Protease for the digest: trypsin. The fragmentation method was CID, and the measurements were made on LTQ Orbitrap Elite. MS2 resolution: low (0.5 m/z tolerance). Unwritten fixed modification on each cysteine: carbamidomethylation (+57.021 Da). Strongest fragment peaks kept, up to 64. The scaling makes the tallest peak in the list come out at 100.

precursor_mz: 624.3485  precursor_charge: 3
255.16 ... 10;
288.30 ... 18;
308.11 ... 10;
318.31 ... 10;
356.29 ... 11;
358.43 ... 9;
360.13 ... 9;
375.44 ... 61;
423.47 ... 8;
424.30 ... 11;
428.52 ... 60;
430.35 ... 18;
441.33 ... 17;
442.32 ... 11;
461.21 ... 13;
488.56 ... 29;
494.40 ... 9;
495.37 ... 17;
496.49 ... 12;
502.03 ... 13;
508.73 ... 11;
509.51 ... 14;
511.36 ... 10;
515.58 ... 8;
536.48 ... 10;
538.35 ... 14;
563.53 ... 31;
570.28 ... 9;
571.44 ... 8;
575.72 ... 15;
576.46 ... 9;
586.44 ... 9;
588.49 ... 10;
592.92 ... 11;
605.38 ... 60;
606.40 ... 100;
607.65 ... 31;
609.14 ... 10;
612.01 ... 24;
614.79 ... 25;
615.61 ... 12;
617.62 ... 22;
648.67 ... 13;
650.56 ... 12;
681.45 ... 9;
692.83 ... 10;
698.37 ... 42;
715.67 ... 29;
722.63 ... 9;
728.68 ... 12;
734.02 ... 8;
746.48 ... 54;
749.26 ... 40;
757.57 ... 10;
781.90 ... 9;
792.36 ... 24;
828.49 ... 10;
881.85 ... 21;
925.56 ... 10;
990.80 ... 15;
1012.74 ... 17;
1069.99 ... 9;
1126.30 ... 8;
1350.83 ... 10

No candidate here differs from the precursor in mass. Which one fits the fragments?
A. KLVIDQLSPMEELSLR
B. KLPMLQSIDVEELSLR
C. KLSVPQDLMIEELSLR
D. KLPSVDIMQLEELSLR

It's C: KLSVPQDLMIEELSLR. Matched b and y ions per candidate: 9 for A, 11 for B, 17 for C and 13 for D.

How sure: 0.99
Marked peaks:
ion	m/z
y3+	375.44
b4+	428.52
y6+	746.48
b13++	749.26
b10++	563.53
y4+	488.56
y5+	617.62
b8+	881.85
y2+	288.30
b9+	1012.74
b8++	441.33
y8+	990.80
y6-H2O+	728.68
b12++	692.83
y12++	722.63
y3-NH3+	358.43